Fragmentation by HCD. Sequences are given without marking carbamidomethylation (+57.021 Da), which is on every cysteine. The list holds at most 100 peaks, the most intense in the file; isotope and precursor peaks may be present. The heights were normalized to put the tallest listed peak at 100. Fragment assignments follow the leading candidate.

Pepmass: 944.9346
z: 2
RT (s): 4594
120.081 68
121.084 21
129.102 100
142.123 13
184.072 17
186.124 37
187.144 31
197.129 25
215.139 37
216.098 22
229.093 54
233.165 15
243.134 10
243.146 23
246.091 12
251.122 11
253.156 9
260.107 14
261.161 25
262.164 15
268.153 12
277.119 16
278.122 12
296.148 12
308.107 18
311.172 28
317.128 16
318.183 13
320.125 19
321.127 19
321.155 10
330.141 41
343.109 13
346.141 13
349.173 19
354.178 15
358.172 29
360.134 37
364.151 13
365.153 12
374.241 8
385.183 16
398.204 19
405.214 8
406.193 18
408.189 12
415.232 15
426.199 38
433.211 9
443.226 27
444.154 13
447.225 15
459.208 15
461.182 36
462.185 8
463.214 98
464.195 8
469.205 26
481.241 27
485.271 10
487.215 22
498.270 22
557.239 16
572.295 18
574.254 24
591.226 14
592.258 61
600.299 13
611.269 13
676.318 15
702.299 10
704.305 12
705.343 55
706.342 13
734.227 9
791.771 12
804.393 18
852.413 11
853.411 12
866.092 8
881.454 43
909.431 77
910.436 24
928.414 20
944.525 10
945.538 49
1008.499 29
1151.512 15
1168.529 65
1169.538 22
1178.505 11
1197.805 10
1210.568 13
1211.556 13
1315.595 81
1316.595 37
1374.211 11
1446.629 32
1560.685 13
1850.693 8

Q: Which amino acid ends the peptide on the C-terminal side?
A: Serine, written S.

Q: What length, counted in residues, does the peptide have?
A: Length: 17 residues.

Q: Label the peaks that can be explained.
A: y3+ +KDS at 349.173 | y4+ +G at 406.193 | y5+ +G at 463.214 | y6+ +E at 592.258 | y7+ +L at 705.343 | y8+ +F at 852.413 | y9+ +G at 909.431 | y10+ +V at 1008.499 | y11+ +C at 1168.529 | y12+ +F at 1315.595 | y13+ +M at 1446.629 | y14+ +N at 1560.685 | b2+ +IT at 215.139 | b4+ +NN at 443.226 | y6-H2O+ at 574.254 | y11-NH3+ at 1151.512 | b2-H2O+ at 197.129 | b3-H2O+ at 311.172 | b4-NH3+ at 426.199 | b5-NH3+ at 557.239 | b6-NH3+ at 704.305 | a2+ at 187.144 | a4+ at 415.232 | internal-GK at 186.124 | internal-TN at 216.098 | internal-NN at 229.093 | internal-FL-CO at 233.165 | internal-LE at 243.134 | internal-GGK at 243.146 | internal-NM at 246.091 | internal-CV at 260.107 | internal-FL at 261.161 | internal-FC at 308.107 | internal-CVG at 317.128 | internal-GFL at 318.183 | internal-TNN at 330.141 | internal-GGKD at 358.172 | internal-NNM at 360.134 | internal-GFLE at 447.225 | internal-TNNM at 461.182 | internal-FCVG at 464.195 | imm(F) at 120.081 | internal-TNNM isotope at 462.185 | y7+ isotope at 706.342 | y8+ isotope at 853.411 | y9+ isotope at 910.436 | y11+ isotope at 1169.538 | y12+ isotope at 1316.595

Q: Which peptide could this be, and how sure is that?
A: ITNNMFCVGFLEGGKDS (confidence 99%)

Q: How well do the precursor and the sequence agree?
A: Calculated m/z: 944.9320; error: +2.7 ppm.